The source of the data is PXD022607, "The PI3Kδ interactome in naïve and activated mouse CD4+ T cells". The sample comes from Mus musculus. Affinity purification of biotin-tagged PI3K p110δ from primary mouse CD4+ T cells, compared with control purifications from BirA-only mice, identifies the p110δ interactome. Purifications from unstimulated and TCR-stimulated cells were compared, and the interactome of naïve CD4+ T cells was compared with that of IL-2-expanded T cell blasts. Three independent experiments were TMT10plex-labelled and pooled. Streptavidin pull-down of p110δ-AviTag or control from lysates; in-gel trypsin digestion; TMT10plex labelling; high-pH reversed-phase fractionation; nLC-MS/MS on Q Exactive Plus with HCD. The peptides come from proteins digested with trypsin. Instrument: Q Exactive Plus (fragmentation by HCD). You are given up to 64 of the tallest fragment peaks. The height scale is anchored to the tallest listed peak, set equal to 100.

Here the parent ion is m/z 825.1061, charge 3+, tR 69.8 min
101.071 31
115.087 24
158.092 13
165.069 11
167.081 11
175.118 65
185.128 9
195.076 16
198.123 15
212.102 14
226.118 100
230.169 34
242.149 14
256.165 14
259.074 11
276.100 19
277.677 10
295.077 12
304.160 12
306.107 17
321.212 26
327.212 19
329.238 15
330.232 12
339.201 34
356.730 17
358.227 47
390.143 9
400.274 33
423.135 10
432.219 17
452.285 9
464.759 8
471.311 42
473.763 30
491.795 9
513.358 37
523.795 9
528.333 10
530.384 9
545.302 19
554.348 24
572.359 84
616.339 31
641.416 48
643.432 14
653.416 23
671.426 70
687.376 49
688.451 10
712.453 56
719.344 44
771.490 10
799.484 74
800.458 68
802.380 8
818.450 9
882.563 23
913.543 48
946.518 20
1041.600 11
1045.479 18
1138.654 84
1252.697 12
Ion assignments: 175.118 -> y1 | 304.160 -> y2 | 432.219 -> y3 | 545.302 -> y4 | 616.339 -> y5 | 687.376 -> y6 | 800.458 -> y7 | 913.543 -> y8 | 1041.600 -> y9 | 1138.654 -> y10 | 1252.697 -> y11 | 358.227 -> b1 | 471.311 -> b2 | 572.359 -> b3 | 671.426 -> b4 | 799.484 -> b5 | 946.518 -> b6 | 158.092 -> y1-NH3 | 554.348 -> b3-H2O | 653.416 -> b4-H2O | 330.232 -> a1 | 643.432 -> a4 | 771.490 -> a5 | 185.128 -> int. LA | 198.123 -> int. PQ-CO | 212.102 -> int. NP | 226.118 -> int. PQ | 242.149 -> int. QI | 256.165 -> int. LAA | 276.100 -> int. QM(ox) | 295.077 -> int. M(ox)M(ox) | 339.201 -> int. PQI | 390.143 -> int. M(ox)QN | 423.135 -> int. QM(ox)M(ox) | 452.285 -> int. PQIL | 101.071 -> Q immonium | 230.169 -> tag ion
Putative peptide: (tmt)-QLTVQM(ox)M(ox)QNPQILAALQER
Assignment confidence: near certain
Alternatives: -
PTMs: a TMT 6/10/11-plex tag on the N-terminus, oxidation on M6 and oxidation on M7
Theoretical neutral mass: 2472.3032 Da
Error: -2.7 ppm
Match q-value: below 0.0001
Protein match: Nucleosome assembly protein 1-like 1 (Nap1l1, P28656)
Neutral mass: 2472.296 Da